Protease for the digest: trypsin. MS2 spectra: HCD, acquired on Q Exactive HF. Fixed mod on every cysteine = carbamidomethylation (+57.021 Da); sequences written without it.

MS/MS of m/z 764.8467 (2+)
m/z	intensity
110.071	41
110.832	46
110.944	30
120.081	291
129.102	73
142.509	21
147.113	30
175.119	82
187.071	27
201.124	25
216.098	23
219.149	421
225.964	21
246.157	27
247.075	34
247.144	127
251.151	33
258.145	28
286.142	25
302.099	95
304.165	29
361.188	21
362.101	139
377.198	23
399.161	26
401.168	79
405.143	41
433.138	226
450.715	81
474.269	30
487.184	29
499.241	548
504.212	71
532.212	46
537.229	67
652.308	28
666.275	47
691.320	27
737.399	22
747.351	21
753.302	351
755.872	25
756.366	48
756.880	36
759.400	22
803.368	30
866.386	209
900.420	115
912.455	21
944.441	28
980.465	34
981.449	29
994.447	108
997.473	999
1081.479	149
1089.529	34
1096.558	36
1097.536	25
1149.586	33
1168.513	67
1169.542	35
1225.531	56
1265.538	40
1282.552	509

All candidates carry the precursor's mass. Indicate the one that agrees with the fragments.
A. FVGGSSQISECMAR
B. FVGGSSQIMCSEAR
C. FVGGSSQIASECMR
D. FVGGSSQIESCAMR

Answer: A (FVGGSSQISECMAR). Matched b and y ions by option: 16 for A, 13 for B, 12 for C and 14 for D.

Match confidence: 99%
Interpreted peaks:
* 1282.552 = y12
* 219.149 = a2
* 753.302 = y6
* 120.081 = immonium F
* 866.386 = y7
* 1081.479 = y9
* 247.144 = b2
* 994.447 = y8
* 175.119 = y1
* 1168.513 = y10
* 537.229 = y4
* 1225.531 = y11
* 666.275 = y5
* 1265.538 = b12-H2O
* 304.165 = b3
* 246.157 = y2
* 691.320 = y13(2+)
* 201.124 = internal-IS
* 216.098 = internal-SQ
* 377.198 = y3
* 361.188 = b4